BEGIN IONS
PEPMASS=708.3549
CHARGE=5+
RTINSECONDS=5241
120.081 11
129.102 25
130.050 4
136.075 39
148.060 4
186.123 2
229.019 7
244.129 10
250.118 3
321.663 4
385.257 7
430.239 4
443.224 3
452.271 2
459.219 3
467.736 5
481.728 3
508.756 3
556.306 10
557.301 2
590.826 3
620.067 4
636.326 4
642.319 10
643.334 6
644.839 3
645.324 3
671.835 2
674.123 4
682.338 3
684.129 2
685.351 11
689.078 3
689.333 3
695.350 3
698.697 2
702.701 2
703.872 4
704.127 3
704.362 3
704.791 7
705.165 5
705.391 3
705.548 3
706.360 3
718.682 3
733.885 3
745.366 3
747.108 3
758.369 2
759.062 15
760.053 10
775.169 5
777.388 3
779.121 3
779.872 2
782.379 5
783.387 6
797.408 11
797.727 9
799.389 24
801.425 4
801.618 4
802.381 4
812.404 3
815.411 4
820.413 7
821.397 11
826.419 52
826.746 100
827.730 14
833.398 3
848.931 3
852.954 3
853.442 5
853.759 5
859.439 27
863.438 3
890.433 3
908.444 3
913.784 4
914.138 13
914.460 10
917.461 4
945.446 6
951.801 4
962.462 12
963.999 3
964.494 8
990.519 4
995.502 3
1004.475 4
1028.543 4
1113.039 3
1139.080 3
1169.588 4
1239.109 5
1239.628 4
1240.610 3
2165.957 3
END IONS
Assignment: KQGELENYVSDGYKTALTEERRRFC[+57.0215]FLVE
Match confidence: 0.90
Monoisotopic mass: 3536.7358 Da
Error: +0.6 ppm
Share of listed intensity explained: 37%
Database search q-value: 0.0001
Protein's organism: Homo sapiens
Observed mass: 3536.738 Da
Order not fixed by the main ion series: K1-E4, G12-K14, T15-L17, T18-E19, E20-V28
Peak labels: 148.060 y1 +E, 706.360 y10²⁺, 821.397 y12²⁺ +TE, 963.999 y15²⁺ +TAL, 759.062 y18³⁺ +GYK, 797.408 y19³⁺ +D, 1239.109 y20²⁺ +S, 826.419 y20³⁺, 859.439 y21³⁺ +V, 913.784 y22³⁺ +Y, 951.801 y23³⁺ +N, 443.224 b4, 556.306 b5 +L, 685.351 b6 +E, 799.389 b7 +N, 962.462 b8 +Y, 481.728 b8²⁺, 130.050 y1-H2O, 812.404 y12-H2O²⁺, 120.081 b2-H2O²⁺, 782.379 b7-NH3, 945.446 b8-NH3, 136.075 imm Y

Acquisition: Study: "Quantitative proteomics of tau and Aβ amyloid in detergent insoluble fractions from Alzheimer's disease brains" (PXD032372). The sample under study is from Homo sapiens. The sample: material: frontal cortex; clinical group: Alzheimer's disease. Proteins were digested with Lys-N. Tandem mass spectra were obtained on Orbitrap Eclipse by means of HCD fragmentation.